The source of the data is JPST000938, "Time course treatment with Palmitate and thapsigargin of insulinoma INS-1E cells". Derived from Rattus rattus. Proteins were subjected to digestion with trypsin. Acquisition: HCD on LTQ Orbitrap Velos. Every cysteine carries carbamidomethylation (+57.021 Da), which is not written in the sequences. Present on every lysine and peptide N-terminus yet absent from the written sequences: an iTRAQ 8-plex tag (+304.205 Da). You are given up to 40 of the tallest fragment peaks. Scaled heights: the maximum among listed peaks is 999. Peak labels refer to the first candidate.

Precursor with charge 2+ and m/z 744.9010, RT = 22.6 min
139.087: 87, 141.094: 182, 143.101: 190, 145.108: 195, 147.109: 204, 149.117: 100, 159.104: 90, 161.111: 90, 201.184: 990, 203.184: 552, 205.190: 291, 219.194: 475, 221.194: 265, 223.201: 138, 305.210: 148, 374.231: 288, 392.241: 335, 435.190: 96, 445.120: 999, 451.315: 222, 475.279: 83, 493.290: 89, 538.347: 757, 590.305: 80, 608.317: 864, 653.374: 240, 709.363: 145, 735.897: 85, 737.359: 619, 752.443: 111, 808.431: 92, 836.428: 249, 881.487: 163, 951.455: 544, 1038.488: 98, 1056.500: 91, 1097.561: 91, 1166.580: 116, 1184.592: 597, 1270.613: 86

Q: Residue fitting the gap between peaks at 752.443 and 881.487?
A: Observed 129.044, residue mass 129.043, matched to glutamate (E).

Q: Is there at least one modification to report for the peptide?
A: No reportable modification.

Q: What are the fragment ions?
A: {"y1": 451.315, "y2": 538.347, "y3": 653.374, "y4": 752.443, "y5": 881.487, "y7": 1097.561, "b1": 392.241, "b2": 493.290, "b3": 608.317, "b4": 737.359, "b5": 836.428, "b6": 951.455, "b7": 1038.488, "b2-18": 475.279, "b3-18": 590.305, "a4": 709.363, "a5": 808.431, "precursor-18^2": 735.897, "cleaved tag": 305.210}

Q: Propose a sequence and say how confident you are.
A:
- STDEVDSK, probability 99%